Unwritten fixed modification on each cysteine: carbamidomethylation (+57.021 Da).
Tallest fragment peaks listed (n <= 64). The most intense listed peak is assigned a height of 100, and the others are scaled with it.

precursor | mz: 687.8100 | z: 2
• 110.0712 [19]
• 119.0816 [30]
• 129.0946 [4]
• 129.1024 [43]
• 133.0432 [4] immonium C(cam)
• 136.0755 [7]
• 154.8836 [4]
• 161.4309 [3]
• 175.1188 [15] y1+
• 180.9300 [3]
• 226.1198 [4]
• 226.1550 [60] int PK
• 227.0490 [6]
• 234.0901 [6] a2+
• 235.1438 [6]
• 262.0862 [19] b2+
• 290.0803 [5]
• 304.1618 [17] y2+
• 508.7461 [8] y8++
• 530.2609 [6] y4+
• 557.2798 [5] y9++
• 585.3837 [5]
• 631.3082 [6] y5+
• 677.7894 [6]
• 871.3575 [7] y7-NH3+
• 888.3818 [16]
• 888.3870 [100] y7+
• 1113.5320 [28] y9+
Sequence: TCPKPCTPEER, very high
Monoisotopic mass: 1373.6068 Da | Bonds covered: 7 of 10 | Protein match: Mucin-2 (Fcgbpl1, E9PVG8) | Residues: 1826-1836 | Species: Mus musculus | Neutral mass: 1373.605 Da | Stretches of unproven order: T1-C2, P5-C6, P8-E9

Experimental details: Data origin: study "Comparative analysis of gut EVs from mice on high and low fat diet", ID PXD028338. The biological material was derived from Mus musculus. Sample details: material: small intestine-derived extracellular vesicles; treatment: high-fat diet; extract: ultracentrifugation and sucrose cushion EV pellet. Proteolysis: trypsin. What were the spectra measured on? Q Exactive HF.